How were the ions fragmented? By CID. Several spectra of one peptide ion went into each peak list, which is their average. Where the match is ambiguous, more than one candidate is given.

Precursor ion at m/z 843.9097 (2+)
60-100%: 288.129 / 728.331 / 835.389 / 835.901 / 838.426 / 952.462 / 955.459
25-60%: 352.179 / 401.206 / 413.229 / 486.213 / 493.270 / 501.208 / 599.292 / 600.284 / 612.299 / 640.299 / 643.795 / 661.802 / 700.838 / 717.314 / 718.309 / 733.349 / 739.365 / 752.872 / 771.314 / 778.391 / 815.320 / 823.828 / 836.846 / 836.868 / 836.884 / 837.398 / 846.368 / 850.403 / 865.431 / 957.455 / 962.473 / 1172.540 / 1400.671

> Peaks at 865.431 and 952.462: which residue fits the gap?
The residue mass of serine (S) is 87.032, which matches the gap of 87.031.

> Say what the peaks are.
493.270 y4; 778.391 y7 +GVE; 865.431 y8 +S; 952.462 y9 +S; 1172.540 y11 +GY; 643.795 y12++ +N; 288.129 b2 +TW; 401.206 b3 +L; 717.314 b6-H2O; 718.309 b6-NH3; 835.389 prec-NH3++; 835.901 prec-NH3++ isotope

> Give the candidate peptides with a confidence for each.
1) TWLNGYSSGVEQAFK (99%)

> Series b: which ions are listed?
b2 and b3.